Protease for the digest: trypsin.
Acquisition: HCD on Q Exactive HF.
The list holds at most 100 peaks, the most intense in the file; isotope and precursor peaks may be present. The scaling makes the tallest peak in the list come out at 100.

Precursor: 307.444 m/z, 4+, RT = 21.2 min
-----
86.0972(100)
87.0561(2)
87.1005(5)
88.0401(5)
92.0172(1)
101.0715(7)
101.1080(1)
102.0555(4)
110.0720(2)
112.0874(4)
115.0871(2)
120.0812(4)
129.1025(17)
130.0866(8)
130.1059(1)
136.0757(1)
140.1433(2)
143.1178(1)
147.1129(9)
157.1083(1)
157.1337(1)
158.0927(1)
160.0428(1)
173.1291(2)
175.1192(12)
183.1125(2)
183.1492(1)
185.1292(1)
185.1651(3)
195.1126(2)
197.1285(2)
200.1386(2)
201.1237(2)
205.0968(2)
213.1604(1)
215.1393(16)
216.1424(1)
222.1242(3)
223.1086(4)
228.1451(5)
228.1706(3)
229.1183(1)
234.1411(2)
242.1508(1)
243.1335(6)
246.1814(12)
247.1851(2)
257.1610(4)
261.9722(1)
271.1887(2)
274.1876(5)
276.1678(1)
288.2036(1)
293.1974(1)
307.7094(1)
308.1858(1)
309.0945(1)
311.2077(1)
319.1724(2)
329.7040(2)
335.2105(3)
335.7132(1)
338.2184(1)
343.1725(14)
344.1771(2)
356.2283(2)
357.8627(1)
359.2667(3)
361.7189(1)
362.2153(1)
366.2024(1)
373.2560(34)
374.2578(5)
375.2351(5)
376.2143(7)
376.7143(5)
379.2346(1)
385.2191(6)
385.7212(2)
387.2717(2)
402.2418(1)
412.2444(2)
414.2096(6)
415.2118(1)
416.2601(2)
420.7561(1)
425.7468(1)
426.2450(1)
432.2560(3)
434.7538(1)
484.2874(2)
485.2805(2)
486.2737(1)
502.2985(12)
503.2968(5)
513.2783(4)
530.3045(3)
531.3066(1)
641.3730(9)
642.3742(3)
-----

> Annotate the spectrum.
86.0972 → imm. L/I
87.1005 → imm. L/I 13C
88.0401 → imm. D
101.0715 → imm. Q
101.1080 → imm. K
112.0874 → imm. R-NH3
129.1025 → y_1-H2O
130.0866 → y_1-NH3
130.1059 → y_1-H2O 13C
147.1129 → y_1
185.1651 → int VL-CO
213.1604 → int VL
228.1451 → b_2
228.1706 → y_2-H2O
246.1814 → y_2
247.1851 → y_2 13C
257.1610 → int KQ
343.1725 → b_3
344.1771 → b_3 13C
356.2283 → int VKQ
359.2667 → y_3
376.2143 → b_7-H2O 2+
376.7143 → b_7-H2O 2+ 13C
385.2191 → b_7 2+
385.7212 → b_7 2+ 13C
414.2096 → b_4
415.2118 → b_4 13C
425.7468 → b_8-H2O 2+
426.2450 → b_8-H2O 2+ 13C
434.7538 → b_8 2+
485.2805 → a_5
513.2783 → b_5
641.3730 → b_6
642.3742 → b_6 13C

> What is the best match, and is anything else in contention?
1. RADAVKQVLVK: very strong

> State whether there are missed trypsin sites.
Cleavage did not occur after R1 and K6; the total is 2.

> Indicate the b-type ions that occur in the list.
b2, b3, b4, b5, b6, b7 and b8.

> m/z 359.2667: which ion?
That peak, m/z 359.2667, is y_3: the last 3 residues (LVK), charge 1+.

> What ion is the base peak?
Assignment for m/z 86.0972: imm. L/I, i.e. the immonium ion of leucine or isoleucine.